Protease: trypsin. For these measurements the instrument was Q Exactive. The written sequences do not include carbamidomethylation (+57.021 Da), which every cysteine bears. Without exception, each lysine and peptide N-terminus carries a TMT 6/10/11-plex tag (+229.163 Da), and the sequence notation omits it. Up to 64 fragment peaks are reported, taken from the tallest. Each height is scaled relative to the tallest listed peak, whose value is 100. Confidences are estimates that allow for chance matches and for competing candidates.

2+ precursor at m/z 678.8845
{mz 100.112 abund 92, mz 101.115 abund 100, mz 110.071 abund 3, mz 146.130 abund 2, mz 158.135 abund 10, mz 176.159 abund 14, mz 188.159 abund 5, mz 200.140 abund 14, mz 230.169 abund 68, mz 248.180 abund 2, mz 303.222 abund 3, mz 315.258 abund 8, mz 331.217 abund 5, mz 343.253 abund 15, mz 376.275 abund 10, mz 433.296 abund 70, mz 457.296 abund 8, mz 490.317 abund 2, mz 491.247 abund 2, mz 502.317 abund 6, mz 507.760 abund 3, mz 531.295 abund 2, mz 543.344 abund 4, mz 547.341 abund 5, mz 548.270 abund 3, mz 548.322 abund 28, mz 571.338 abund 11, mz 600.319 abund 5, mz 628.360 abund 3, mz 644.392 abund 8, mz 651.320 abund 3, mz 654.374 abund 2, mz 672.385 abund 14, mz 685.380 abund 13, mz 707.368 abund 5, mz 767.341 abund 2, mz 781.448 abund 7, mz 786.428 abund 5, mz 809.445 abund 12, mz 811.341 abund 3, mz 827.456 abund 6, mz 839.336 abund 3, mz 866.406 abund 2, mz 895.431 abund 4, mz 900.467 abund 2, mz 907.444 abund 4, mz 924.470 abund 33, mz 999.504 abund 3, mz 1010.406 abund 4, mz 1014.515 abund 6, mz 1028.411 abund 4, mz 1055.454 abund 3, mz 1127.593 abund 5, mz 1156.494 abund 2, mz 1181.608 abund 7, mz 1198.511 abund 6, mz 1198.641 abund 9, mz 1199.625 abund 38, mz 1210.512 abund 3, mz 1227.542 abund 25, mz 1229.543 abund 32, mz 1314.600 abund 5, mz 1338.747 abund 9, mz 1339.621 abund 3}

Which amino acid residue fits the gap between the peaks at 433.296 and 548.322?
The observed gap, 115.026, agrees with the residue mass of aspartate (D), 115.027.

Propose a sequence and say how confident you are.
LNNTHDGK
Confidence: almost certain

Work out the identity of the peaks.
- 110.071: imm H
- 230.169: intact tag
- 315.258: a1
- 343.253: b1
- 376.275: y1
- 433.296: y2
- 457.296: b2
- 491.247: b7^2
- 507.760: y7^2
- 531.295: y3-NH3
- 543.344: a3
- 548.322: y3
- 571.338: b3
- 644.392: a4
- 654.374: b4-H2O
- 672.385: b4
- 685.380: y4
- 781.448: a5
- 786.428: y5
- 809.445: b5
- 900.467: y6
- 907.444: b6-NH3
- 924.470: b6
- 1014.515: y7

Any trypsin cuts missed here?
No missed cleavages.

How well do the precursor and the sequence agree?
The theoretical value, m/z 678.8854, yields a relative error of -1.4 ppm.

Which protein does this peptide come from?
Myosin motor domain-containing protein (NEMVEDRAFT_v1g4553, A7RUF9), residues 27 to 34.

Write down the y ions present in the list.
y1, y2, y3, y4, y5, y6 and y7.